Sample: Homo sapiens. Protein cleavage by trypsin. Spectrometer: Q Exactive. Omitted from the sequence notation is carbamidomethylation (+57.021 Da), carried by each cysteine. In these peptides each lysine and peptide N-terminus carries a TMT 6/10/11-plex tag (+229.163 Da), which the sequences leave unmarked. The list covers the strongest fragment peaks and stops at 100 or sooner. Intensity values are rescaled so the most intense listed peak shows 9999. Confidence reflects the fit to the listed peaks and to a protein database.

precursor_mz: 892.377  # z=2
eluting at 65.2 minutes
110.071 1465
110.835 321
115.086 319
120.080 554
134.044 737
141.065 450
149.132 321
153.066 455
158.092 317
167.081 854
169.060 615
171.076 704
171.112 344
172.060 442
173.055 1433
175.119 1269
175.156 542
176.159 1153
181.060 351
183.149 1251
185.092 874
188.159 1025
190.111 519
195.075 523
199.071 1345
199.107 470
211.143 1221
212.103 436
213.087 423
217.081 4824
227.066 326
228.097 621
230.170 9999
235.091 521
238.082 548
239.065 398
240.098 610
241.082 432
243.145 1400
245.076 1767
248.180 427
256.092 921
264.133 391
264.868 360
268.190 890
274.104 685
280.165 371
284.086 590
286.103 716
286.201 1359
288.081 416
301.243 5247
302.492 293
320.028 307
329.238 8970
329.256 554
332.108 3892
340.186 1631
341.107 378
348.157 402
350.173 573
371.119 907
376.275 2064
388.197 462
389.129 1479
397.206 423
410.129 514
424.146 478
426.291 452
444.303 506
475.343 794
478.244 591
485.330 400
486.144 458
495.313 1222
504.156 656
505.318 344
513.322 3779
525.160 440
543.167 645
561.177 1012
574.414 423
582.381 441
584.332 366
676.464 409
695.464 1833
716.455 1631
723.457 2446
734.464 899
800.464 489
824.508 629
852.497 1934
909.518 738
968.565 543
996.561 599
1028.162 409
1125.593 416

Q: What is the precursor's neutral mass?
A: Multiplying (m/z − 1.00728) by 2 gives a neutral mass of 1782.739 Da.

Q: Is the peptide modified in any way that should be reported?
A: Affirmative: phosphorylation on T14.

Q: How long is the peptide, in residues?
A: Number of residues: 15.

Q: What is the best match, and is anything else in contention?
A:
- VPSPLEGSEGDGDT(+79.97)D (prob. 0.99)

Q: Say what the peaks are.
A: 134.044: y1+; 217.081: y2-H3PO4+; 230.170: intact tag; 256.092: int(EGS-H2O); 274.104: int(EGS); 288.081: int(DGD); 301.243: a1+; 329.238: b1+; 332.108: y3-H3PO4+; 340.186: int(PLE); 389.129: y4-H3PO4+; 397.206: int(PLEG); 426.291: b2+; 485.330: a3+; 495.313: b3-H2O+; 504.156: y5-H3PO4+; 513.322: b3+; 561.177: y6-H3PO4+; 695.464: a5+; 723.457: b5+; 824.508: a6+; 852.497: b6+; 909.518: b7+; 968.565: a8+; 996.561: b8+; 1125.593: b9+

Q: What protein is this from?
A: Pseudouridylate synthase 1 homolog (PUS1, Q9Y606), residues 413 to 427.